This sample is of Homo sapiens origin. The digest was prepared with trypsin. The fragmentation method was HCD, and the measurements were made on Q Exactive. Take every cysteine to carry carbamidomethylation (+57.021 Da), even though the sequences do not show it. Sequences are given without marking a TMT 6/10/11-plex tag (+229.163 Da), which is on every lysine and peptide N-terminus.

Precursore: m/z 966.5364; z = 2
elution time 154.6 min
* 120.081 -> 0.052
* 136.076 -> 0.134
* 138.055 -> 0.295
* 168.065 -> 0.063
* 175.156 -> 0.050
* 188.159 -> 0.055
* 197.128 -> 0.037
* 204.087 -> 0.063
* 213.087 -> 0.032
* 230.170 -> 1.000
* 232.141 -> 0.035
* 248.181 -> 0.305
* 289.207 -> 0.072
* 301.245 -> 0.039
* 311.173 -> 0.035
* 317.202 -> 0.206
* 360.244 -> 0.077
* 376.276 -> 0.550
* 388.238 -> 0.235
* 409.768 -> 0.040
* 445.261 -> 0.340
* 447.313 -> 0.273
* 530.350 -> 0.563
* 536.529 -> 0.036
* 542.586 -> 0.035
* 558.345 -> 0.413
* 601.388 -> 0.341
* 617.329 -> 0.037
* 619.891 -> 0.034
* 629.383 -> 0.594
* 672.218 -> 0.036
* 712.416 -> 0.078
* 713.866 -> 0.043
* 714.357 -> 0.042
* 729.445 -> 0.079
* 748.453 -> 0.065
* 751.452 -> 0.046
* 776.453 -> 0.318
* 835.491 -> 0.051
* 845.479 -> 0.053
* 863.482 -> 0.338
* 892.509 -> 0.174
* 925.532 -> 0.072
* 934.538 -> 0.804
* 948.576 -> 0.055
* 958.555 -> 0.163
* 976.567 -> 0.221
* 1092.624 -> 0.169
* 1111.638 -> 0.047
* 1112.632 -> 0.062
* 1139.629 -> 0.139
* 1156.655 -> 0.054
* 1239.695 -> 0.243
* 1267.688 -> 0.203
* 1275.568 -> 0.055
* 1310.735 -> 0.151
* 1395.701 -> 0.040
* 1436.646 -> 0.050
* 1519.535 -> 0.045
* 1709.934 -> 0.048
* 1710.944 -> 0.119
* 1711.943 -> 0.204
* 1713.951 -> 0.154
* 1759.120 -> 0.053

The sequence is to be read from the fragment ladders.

Precursor m/z 966.5364 at 2+ works out to 1931.058 Da neutral mass.

The b-ion series, read from the N-terminus, with a start of 1.007 (one proton):
b1 317.202: +316.195 = S with the terminal +229.16
b2 388.238: +71.036 = A
b3 445.261: +57.023 = G
b4 558.345: +113.084 = L/I
b5 629.383: +71.038 = A
b6 776.453: +147.070 = F
b7 863.482: +87.029 = S
b8 976.567: +113.085 = L/I
b9 1139.629: +163.062 = Y
b10 1267.688: +128.059 = Q
From the last b ion to the whole peptide (MH+ - H2O): 646.37 = an unread stretch

So far the sequence reads SAGLAFSLYQ<646.37>, with masses in place of the unread parts. L is written for L/I.

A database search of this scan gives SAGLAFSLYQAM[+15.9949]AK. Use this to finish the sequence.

646.37: AM[+15.9949]AK[+229.1629], 646.368 by calculation
Total: 1931.059 Da calculated, 1931.058 Da from the precursor.

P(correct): 0.99
Peak annotations:
376.276	y1
447.313	y2
317.202	b1
388.238	b2
445.261	b3
558.345	b4
629.383	b5
776.453	b6
863.482	b7
976.567	b8
1139.629	b9
1267.688	b10
729.445	y5-64
892.509	y6-64
1092.624	y8-64
1310.735	y10-64
845.479	b7-18
958.555	b8-18
289.207	a1
360.244	a2
530.350	a4
601.388	a5
748.453	a6
835.491	a7
948.576	a8
1111.638	a9
1239.695	a10
934.538	parent-64(2+)
120.081	imm F
136.076	imm Y
230.170	tag ion
1112.632	a9+i